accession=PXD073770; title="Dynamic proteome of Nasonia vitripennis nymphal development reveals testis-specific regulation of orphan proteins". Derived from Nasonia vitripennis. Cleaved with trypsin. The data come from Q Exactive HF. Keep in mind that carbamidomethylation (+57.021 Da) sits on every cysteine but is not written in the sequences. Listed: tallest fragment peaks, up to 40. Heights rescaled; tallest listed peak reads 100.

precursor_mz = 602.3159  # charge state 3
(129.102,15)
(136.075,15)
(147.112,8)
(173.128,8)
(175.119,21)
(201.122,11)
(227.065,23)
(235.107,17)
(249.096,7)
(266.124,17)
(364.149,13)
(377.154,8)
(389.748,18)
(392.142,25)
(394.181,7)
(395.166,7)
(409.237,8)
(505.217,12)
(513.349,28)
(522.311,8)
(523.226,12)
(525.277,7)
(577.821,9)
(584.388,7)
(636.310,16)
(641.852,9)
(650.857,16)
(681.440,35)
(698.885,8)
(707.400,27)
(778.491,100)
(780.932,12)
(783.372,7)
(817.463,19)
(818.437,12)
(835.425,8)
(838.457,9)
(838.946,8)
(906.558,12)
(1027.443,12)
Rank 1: [+42.0106]-SDFLEQHQPPAPLKR - confident
Mass error: -0.5 ppm; Share of listed intensity explained: 73%; Backbone bonds with an ion: 11 of 14; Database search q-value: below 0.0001
Peaks accounted for:
778.491: y7
681.440: y6
513.349: y4
707.400: y12^2
392.142: b3
227.065: b2-H2O
175.119: y1
389.748: y7^2
266.124: internal QH
650.857: y11^2
364.149: a3
906.558: y8
780.932: y13^2
523.226: internal EQHQ
1027.443: b8
505.217: b8-H2O^2
641.852: y11-H2O^2
838.457: y14^2
577.821: y10-NH3^2
377.154: internal EQH-H2O
522.311: y9^2
698.885: y12-NH3^2
584.388: y5
395.166: internal EQH
394.181: internal QHQ